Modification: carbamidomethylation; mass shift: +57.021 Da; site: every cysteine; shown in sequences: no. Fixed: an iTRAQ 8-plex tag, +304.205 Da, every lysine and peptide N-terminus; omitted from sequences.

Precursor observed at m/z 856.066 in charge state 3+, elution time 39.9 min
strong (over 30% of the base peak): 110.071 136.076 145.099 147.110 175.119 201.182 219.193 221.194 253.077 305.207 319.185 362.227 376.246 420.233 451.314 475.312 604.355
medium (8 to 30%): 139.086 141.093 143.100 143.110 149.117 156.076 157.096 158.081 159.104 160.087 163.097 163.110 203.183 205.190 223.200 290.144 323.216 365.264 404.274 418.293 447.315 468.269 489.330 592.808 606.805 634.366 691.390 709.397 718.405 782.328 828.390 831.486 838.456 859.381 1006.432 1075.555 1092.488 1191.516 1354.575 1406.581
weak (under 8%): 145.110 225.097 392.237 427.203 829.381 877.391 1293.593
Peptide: AINDLEDHYGQEW(+15.99)TFHDR
Confidence: likely
Measured neutral mass: 2565.176 Da
Explained peaks: 110.071 Imm-H, 136.076 Imm-Y, 175.119 y1, 290.144 y2, 376.246 b1, 427.203 y3, 489.330 b2, 606.805 b8++, 718.405 b4, 831.486 b5, 859.381 y6-H2O, 877.391 y6, 1006.432 y7, 1075.555 b7, 1191.516 y9, 1354.575 y10

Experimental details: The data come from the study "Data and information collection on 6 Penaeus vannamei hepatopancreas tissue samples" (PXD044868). Species: Penaeus vannamei. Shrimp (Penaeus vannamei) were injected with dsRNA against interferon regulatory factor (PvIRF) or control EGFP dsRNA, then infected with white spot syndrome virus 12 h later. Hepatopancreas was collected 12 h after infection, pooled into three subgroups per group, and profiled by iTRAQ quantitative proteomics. Conditions of this sample: material: hepatopancreas; treatment: white spot syndrome virus infection; time: 12 h post infection. The proteins had been digested by trypsin. MS instrument: Q Exactive HF.